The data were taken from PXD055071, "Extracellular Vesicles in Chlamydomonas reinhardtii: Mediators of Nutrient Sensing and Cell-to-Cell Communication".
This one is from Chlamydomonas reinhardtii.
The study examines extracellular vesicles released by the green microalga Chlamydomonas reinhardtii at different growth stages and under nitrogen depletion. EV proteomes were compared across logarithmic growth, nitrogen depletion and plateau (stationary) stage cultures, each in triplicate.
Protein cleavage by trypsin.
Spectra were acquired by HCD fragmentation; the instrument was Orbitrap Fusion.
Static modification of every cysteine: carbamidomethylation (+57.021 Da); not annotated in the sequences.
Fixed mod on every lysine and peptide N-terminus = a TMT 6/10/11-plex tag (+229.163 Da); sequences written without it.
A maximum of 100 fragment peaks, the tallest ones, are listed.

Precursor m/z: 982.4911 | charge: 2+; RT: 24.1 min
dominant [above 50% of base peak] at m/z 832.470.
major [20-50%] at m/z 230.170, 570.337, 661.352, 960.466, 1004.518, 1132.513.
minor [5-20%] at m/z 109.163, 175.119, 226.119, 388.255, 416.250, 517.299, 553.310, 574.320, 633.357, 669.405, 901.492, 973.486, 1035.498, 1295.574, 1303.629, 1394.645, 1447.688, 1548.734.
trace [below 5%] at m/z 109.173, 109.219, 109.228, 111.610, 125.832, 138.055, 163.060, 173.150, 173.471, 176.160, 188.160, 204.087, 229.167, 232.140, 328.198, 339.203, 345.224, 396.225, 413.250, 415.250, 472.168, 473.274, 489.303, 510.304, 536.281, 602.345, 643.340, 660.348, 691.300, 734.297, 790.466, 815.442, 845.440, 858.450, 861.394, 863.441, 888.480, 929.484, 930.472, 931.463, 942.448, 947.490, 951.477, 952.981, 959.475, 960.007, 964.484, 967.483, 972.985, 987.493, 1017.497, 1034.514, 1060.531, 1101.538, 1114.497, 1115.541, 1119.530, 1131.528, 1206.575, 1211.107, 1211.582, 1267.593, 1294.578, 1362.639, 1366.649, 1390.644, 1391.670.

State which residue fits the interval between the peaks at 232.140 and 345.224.
The match is leucine or isoleucine (L/I): gap 113.084, residue mass 113.084.

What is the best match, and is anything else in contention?
WTGSPSDGN[Deamidated]YVPQLGR
Confidence: 99%

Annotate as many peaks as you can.
175.119 -> y1, 232.140 -> y2, 345.224 -> y3, 570.337 -> y5, 669.405 -> y6, 832.470 -> y7, 947.490 -> y8, 1004.518 -> y9, 1206.575 -> y11, 1303.629 -> y12, 1447.688 -> y14, 1548.734 -> y15, 416.250 -> b1, 517.299 -> b2, 574.320 -> b3, 661.352 -> b4, 845.440 -> b6, 960.466 -> b7, 1132.513 -> b9, 1295.574 -> b10, 1394.645 -> b11, 328.198 -> y3-NH3, 553.310 -> y5-NH3, 815.442 -> y7-NH3, 930.472 -> y8-NH3, 987.493 -> y9-NH3, 1101.538 -> y10-H2O, 643.340 -> b4-H2O, 942.448 -> b7-H2O, 1114.497 -> b9-H2O, 388.255 -> a1, 489.303 -> a2, 633.357 -> a4, 1366.649 -> a11, 973.486 -> prec-H2O(2+), 226.119 -> internal PQ, 339.203 -> internal PQL, 396.225 -> internal PQLG, 472.168 -> internal PSDGN[Deamidated], 230.170 -> cleaved tag

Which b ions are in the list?
b1, b2, b3, b4, b6, b7, b9, b10 and b11.

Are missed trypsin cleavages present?
Missed sites: 0.

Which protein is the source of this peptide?
Flagellar associated protein (CHLRE_02g077800v5, A0A2K3E0C1), residues 701 to 716.